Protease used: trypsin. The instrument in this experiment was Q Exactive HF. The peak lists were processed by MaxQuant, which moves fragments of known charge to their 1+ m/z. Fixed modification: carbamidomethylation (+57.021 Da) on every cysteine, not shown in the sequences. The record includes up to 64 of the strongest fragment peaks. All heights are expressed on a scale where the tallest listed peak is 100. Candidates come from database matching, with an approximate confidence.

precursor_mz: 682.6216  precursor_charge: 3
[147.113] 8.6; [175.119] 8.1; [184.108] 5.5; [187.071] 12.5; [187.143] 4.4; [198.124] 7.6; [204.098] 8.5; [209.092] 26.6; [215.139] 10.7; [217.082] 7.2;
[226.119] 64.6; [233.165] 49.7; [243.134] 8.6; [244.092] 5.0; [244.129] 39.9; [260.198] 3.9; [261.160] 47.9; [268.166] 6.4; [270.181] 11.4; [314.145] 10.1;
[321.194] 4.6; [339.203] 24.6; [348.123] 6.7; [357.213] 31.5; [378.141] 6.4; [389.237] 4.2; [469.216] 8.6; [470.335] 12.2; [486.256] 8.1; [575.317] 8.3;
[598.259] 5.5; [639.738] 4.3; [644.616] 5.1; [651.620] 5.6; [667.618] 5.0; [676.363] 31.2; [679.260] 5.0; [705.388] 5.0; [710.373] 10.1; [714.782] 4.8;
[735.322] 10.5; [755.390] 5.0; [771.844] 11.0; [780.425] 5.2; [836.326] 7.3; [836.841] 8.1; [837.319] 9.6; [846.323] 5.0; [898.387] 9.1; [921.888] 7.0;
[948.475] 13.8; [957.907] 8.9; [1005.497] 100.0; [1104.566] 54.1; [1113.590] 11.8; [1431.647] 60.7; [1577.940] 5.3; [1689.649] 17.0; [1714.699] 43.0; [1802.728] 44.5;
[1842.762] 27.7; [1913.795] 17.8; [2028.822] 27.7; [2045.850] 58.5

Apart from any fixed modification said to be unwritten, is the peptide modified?
No.

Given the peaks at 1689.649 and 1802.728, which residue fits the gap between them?
Taking the difference yields 113.079, in agreement with leucine or isoleucine (L/I), residue mass 113.084.

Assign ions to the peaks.
y2 +AN = 204.098 | y4 +HQ = 469.216 | y5 +E = 598.259 | y6 +H = 735.322 | y7 +Y = 898.387 | y14 = 1689.649 | y15 +L = 1802.728 | b2 +DK = 244.129 | b3 +L = 357.213 | b4 +E = 486.256 | b14 = 1714.699 | b15 +Q = 1842.762 | b15²⁺ = 921.888 | b16 +A = 1913.795 | y2-NH3 = 187.071 | y3-H2O = 314.145 | y14-H2O²⁺ = 836.326 | b2-H2O = 226.119 | b3-H2O = 339.203 | precursor = 2045.850 | internal-SEM = 348.123

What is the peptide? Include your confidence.
DKLESEMEDAYHEHQAN
Confidence in the match: very strong
Also possible: nothing close

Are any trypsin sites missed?
1, located after K2.

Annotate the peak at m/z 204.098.
mz=204.098; ion=y2; description=the last 2 residues (AN), charge 1+